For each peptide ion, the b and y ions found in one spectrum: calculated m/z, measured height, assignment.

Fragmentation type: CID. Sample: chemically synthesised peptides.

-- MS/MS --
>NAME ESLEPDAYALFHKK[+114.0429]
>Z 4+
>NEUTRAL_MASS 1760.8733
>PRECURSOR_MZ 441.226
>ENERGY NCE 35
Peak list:
429.253; 100% y6^2+
546.303; 82% y8^2+
510.785; 37% y7^2+
603.817; 36% y9^2+
515.940; 22% y12^3+
478.245; 20% y11^3+
337.193; 15% y4^2+
364.538; 14% y8^3+
526.310; 13% y3
393.735; 11% y5^2+
340.859; 9% y7^3+
652.343; 9% y10^2+
263.658; 7% y3^2+
673.378; 7% y4
459.209; 6% b4
389.251; 5% y2
261.156; 3% y1
402.880; 3% y9^3+
671.288; 3% b6
742.325; 2% b7
262.826; 1% y5^3+
286.505; 1% y6^3+
330.166; 1% b3
435.231; 1% y10^3+
544.951; 1% y13^3+
556.261; 1% b5
786.462; 1% y5

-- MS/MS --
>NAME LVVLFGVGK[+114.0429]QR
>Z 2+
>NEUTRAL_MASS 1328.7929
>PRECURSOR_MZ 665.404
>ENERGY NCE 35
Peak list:
758.427; 100% y6
602.337; 86% y4
905.495; 63% y7
559.327; 43% y9^2+
545.315; 24% y3
312.228; 22% b3
728.471; 22% b7
701.405; 21% y5
1018.579; 21% y8
509.793; 19% y8^2+
572.381; 18% b5
629.402; 18% b6
425.312; 12% b4
213.160; 11% b2
453.251; 10% y7^2+
303.178; 9% y2
608.862; 9% y10^2+
785.492; 8% b8
1027.630; 8% b9
1117.648; 8% y9
1155.688; 6% b10

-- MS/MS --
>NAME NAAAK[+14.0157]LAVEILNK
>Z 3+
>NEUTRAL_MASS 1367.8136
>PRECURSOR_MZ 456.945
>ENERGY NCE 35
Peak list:
592.374; 100% y11^2+
261.156; 28% y2
556.856; 28% y10^2+
627.893; 18% y12^2+
186.087; 9% b2
616.366; 7% y5
374.240; 6% y3
377.235; 5% b8^2+
654.393; 5% b7
441.756; 4% b9^2+
487.324; 4% y4
521.337; 4% y9^2+
257.124; 3% b3
358.221; 3% y6^2+
498.298; 3% b10^2+
715.435; 3% y6
308.687; 2% y5^2+
327.700; 2% b7^2+
328.162; 2% b4
393.740; 2% y7^2+
450.282; 2% y8^2+
583.356; 2% b6
244.166; 1% y4^2+
292.182; 1% b6^2+
554.840; 1% b11^2+
611.861; 1% b12^2+
753.462; 1% b8

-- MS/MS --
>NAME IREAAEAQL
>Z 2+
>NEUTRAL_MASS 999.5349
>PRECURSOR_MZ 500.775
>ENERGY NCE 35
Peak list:
435.227; 100% b8^2+
670.352; 28% b6
741.389; 22% b7
371.198; 21% b7^2+
869.448; 15% b8
541.309; 11% b5
331.198; 7% y3
470.272; 6% b4
260.160; 5% y2
460.240; 5% y4
399.235; 4% b3
270.192; 3% b2
335.680; 2% b6^2+
531.277; 2% y5
731.357; 2% y7
444.233; 1% y8^2+

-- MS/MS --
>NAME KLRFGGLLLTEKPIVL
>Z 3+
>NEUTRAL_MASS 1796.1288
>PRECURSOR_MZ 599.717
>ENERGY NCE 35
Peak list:
833.524; 100% b15^2+
783.990; 38% b14^2+
499.829; 26% b9^2+
799.492; 20% y7
443.287; 19% b8^2+
835.024; 19% y15^2+
550.353; 16% b10^2+
698.445; 8% y6
614.874; 7% b11^2+
678.922; 7% b12^2+
912.576; 7% y8
885.567; 6% b8
569.402; 4% y5
231.170; 3% y2
386.745; 3% b7^2+
772.483; 3% b7
441.307; 2% y4
456.792; 2% y8^2+
569.876; 2% y10^2+
998.651; 2% b9
513.334; 1% y9^2+
778.482; 1% y14^2+

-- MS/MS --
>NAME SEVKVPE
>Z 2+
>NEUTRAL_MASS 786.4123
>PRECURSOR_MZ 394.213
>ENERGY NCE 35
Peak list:
571.345; 100% y5
217.082; 53% b2
245.113; 23% y2
543.314; 20% b5
472.277; 17% y4
316.150; 8% b3
320.687; 5% b6^2+
344.182; 3% y3
444.245; 3% b4
640.366; 2% b6
350.697; 1% y6^2+

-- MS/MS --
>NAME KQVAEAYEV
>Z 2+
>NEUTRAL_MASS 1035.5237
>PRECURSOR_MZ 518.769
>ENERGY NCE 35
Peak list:
460.230; 100% b8^2+
919.452; 69% b8
790.409; 53% b7
556.309; 38% b5
627.346; 25% b6
481.229; 20% y4
410.192; 14% y3
247.129; 13% y2
356.229; 13% b3
427.266; 12% b4
395.708; 11% b7^2+
681.309; 9% y6
610.272; 7% y5
780.377; 3% y7
257.161; 1% b2

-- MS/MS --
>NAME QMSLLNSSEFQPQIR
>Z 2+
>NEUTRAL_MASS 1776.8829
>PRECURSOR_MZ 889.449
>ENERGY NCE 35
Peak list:
513.314; 100% y4
774.381; 83% b7
1004.516; 36% y8
1205.591; 35% y10
1265.583; 32% b11
641.373; 24% y5
788.441; 23% y6
1091.548; 22% y9
861.413; 19% b8
917.484; 18% y7
825.419; 10% y14^2+
1318.675; 10% y11
1603.778; 9% b14
759.899; 8% y13^2+
687.349; 6% b6
990.456; 6% b9
1518.791; 6% y13
573.307; 5% b5
1137.525; 5% b10
502.762; 4% y8^2+
1431.759; 4% y12
416.262; 3% y3
659.841; 3% y11^2+
716.383; 3% y12^2+
1490.694; 3% b13
260.106; 2% b2
459.246; 2% y7^2+
460.222; 2% b4
546.278; 2% y9^2+
603.299; 2% y10^2+
1362.636; 2% b12
288.203; 1% y2
347.138; 1% b3